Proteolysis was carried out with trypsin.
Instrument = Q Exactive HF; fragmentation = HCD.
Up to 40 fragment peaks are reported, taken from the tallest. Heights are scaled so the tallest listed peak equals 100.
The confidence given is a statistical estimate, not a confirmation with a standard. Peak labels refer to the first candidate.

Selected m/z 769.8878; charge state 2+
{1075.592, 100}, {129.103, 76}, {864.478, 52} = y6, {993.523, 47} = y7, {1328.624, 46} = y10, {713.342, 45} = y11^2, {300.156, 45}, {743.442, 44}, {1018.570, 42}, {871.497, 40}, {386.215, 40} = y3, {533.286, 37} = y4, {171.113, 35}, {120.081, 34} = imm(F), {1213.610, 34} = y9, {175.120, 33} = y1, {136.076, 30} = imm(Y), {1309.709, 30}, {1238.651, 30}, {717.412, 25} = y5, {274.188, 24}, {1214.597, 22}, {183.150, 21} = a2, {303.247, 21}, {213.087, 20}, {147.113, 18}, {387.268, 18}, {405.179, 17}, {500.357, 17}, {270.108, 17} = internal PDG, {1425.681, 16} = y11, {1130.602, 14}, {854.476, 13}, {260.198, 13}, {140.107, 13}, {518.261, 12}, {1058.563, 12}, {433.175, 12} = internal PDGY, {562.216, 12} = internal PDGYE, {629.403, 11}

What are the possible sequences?
LPDGYEFK(prop)FPNR, 90%